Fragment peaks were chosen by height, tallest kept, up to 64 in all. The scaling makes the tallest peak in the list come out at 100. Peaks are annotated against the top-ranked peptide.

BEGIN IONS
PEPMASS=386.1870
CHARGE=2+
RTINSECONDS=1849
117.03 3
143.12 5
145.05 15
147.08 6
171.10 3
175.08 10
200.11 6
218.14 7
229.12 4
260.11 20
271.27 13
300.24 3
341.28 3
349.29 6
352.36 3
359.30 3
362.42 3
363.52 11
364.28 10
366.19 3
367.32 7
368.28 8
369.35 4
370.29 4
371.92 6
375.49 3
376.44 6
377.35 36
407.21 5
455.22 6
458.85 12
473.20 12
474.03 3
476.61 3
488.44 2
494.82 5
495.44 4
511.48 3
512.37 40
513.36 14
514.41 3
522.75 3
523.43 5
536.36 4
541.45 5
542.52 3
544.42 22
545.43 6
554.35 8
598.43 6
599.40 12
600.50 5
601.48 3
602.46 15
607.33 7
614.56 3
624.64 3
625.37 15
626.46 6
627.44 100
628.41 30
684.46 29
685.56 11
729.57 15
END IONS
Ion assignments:
512.37	y4
627.44	y5 +D
684.46	y6 +G
145.05	b2 +SG
260.11	b3 +D
407.21	b4 +F
554.35	b5 +F
625.37	b6 +A
536.36	b5-H2O
607.33	b6-H2O
377.35	precursor-H2O 2+
513.36	y4 isotope
626.46	b6 isotope
628.41	y5 isotope
685.56	y6 isotope
Peptide candidates: {"SGDFFAK": "near certain"}
Matched intensity: 53%
Bond coverage: 6 of 6
Protein: lipoate--protein ligase (TS59_0577, A0AAE2EHI8)
Stretches of unproven order: none

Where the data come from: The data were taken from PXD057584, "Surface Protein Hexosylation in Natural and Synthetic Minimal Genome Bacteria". Species listed for the study: Mycoplasmoides genitalium G37 and Mycoplasma mycoides subsp. capri str. GM12. Stationary-phase cells grown in SP4 with maltose, PBS-washed, osmotically lysed, membranes pelleted at 36,000 x g; Rapigest, reduction/alkylation, trypsin/Lys-C digest, C18 cleanup; nanoLC C18 on Orbitrap Velos Pro, top-18 CID DDA. Digestion enzyme: trypsin. What were the spectra measured on? LTQ Orbitrap Velos Pro. Fragment masses are of low resolution, good to about 0.5 m/z.